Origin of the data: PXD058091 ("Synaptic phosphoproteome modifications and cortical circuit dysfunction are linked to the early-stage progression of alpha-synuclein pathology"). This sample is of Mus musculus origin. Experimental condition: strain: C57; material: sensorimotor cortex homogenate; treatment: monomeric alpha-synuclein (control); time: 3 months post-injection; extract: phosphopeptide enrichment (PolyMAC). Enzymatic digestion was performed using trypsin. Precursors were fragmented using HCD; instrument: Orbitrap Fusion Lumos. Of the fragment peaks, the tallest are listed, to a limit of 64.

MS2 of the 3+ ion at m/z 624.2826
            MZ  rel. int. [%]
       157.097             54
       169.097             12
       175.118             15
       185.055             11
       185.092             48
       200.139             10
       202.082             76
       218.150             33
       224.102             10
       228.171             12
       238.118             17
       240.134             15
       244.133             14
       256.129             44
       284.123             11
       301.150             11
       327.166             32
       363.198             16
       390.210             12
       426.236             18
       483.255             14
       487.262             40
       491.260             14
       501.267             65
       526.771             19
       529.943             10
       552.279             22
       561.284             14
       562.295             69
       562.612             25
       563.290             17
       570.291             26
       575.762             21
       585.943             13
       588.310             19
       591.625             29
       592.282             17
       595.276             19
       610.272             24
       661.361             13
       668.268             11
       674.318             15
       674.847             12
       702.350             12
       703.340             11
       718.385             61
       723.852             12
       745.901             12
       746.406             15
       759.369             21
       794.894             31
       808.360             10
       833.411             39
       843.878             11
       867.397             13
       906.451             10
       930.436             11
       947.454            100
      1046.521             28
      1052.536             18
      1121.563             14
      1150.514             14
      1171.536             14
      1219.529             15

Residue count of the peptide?
Residues: 18.

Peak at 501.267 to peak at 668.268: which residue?
They sit 167.001 apart, and that matches serine (S) with phosphorylation (residue mass 166.998).

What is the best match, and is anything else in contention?
#1 SPAAVKS(+79.97)PGEAKS(+79.97)PGEAK: 99%

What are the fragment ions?
y5 501.267 | a2 157.097 | b2 185.092 | b3 256.129 | y2 218.150 | b4 327.166 | y16-H3PO4++ 794.894 | p-H3PO4+++ 591.625 | y6-H3PO4 570.291 | y12-H3PO4++ 610.272 | y15-H3PO4++ 759.369 | y11++ 575.762 | y11-H3PO4++ 526.771 | y17+++ 595.276 | y11-H3PO4 1052.536 | b5 426.236 | b3-H2O 238.118 | y12-H3PO4 1219.529 | y13-H3PO4++ 674.318 | int PAA 240.134 | y5-H2O 483.255 | y11 1150.514 | y8 867.397 | y14-H3PO4++ 723.852 | int VK 228.171 | int PA 169.097 | y6 668.268 | y16++ 843.878 | int PGE 284.123 | y2-H2O 200.139 | y15++ 808.360
Likely also present: SNVNDGVAQSTR [z=2] - y1 175.118 | b2 202.082 | b3 301.150 | y3 363.198 | y4 491.260 | y5 562.295 | y6 661.361 | y7 718.385 | y8 833.411 | y9 947.454 | y10 1046.521